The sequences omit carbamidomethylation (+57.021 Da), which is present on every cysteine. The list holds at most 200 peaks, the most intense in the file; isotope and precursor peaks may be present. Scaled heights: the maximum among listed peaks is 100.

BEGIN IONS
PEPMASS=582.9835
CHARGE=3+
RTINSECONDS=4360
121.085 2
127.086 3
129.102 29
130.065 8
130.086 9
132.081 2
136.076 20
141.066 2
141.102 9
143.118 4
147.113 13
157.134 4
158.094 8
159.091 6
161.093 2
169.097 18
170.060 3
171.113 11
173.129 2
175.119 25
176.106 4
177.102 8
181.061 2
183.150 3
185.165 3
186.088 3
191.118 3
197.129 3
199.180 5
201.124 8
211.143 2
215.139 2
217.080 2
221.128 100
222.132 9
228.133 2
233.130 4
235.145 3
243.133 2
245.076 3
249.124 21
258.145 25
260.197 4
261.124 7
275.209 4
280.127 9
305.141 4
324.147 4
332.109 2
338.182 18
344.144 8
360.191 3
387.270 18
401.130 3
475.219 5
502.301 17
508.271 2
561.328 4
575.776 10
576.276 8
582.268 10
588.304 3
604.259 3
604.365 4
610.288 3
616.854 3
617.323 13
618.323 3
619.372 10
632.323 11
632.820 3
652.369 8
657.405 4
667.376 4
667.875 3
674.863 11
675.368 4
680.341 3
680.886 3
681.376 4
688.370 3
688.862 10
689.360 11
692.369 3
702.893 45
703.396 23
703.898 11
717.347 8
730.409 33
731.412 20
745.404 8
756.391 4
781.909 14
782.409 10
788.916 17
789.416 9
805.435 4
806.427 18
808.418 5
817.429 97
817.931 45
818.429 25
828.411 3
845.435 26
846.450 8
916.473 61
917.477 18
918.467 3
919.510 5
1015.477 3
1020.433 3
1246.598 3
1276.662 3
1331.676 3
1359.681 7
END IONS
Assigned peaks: 161.093 y2, 258.145 y3, 805.435 y8, 616.854 y12²⁺, 652.369 y13²⁺, 702.893 y14²⁺, 788.916 y16²⁺, 817.429 y17²⁺, 171.113 b2, 228.133 b3, 575.776 b12²⁺, 632.323 b13²⁺, 688.862 b14²⁺, 745.404 b15²⁺, 730.409 y7-H2O, 808.418 y17-H2O²⁺, 1246.598 b13-NH3, 1359.681 b14-NH3, 680.341 b14-NH3²⁺, 143.118 a2, 576.276 b12²⁺ iso1, 632.820 b13²⁺ iso1, 689.360 b14²⁺ iso1, 703.396 y14²⁺ iso1, 703.898 y14²⁺ iso2, 731.412 y7-H2O iso1, 789.416 y16²⁺ iso1, 817.931 y17²⁺ iso1, 818.429 y17²⁺ iso2
Shortlist:
* IGGDTATIGRGEILLPAA + a sodium ion in place of a proton (+21.982 Da) (site open): strong, 90%
Neutral mass: 1745.929 Da

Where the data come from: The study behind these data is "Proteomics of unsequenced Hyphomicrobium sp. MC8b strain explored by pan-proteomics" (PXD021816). Source organism: Hyphomicrobium sp. MC8b. enzyme=trypsin. The mass spectrometer used for acquisition was Q Exactive HF.